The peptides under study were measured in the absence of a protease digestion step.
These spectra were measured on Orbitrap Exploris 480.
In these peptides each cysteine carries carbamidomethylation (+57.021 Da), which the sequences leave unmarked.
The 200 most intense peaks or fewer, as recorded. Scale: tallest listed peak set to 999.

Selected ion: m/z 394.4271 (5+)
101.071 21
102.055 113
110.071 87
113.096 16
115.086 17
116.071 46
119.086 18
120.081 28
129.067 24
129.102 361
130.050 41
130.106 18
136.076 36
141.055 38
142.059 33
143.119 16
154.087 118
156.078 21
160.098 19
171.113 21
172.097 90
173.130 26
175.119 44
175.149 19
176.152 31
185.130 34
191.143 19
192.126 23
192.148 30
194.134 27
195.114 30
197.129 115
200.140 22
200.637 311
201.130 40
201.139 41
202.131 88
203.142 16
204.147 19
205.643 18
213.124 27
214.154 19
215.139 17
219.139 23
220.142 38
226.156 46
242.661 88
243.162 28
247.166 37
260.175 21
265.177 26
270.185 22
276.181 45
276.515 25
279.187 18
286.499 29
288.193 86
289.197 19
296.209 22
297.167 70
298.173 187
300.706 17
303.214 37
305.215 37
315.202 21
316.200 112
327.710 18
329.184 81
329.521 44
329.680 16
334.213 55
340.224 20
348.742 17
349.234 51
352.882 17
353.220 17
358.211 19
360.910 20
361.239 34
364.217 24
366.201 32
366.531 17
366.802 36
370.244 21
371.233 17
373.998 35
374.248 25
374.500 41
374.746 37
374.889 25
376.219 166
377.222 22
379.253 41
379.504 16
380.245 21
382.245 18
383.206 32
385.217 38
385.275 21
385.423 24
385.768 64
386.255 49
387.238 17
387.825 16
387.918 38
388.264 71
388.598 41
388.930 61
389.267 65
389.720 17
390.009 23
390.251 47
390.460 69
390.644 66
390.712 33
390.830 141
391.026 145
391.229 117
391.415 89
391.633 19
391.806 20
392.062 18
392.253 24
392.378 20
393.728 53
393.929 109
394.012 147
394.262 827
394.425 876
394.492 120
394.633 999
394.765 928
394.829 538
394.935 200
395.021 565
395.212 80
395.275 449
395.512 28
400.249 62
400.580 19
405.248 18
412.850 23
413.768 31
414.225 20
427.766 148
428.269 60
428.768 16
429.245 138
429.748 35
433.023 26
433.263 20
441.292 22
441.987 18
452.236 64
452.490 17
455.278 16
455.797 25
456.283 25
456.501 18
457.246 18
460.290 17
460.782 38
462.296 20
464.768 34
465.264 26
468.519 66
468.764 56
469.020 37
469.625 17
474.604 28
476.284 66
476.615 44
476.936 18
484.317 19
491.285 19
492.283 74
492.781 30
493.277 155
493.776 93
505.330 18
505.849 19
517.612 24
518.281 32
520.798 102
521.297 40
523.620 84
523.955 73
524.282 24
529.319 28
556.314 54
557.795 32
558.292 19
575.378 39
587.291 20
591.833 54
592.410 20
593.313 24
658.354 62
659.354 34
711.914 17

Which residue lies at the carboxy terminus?
Arginine, symbol R.

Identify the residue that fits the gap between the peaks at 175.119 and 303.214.
Spacing 128.095 -> lysine (K), residue mass 128.095.

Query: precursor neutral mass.
Mass (neutral) 1967.099 Da, computed as (m/z − 1.00728) × 5.

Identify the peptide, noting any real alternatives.
1. PKRKVSSAEGAAKEEPKR | 99%

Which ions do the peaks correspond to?
102.055	imm(E)
175.119	y1
192.126	y3-NH3++
200.637	y3++
201.139	y3++ isotope
226.156	b2
247.166	b4-NH3++
286.499	y7+++
296.209	b5-H2O++
303.214	y2
305.215	b5++
315.202	int(KVS)
329.184	y9+++
329.521	y9+++ isotope
329.680	y5++
385.217	y6-NH3++
390.830	precursor-H2O^5
391.026	precursor-NH3^5
391.229	precursor-NH3^5 isotope
392.253	b7++
394.425	precursor^5
427.766	b8++
428.269	b8++ isotope
428.768	b8++ 2nd isotope
429.245	y7++
429.748	y7++ isotope
464.768	y8++
492.283	b9++
492.781	precursor++++
493.277	y9++
493.776	y9++ isotope
520.798	b10++
521.297	b10++ isotope
523.620	b15+++
523.955	b15+++ isotope
529.319	y4
556.314	b11++
557.795	y10++
558.292	y10++ isotope
591.833	b12++
593.313	y11++
658.354	y5
659.354	y5 isotope

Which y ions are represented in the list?
y1, y2, y3, y4, y5, y7, y8, y9, y10 and y11.

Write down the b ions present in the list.
b2, b5, b7, b8, b9, b10, b11, b12 and b15.

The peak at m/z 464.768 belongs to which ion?
Peak at m/z 464.768, assigned y8++: the last 8 residues (AAKEEPKR), charge 2+.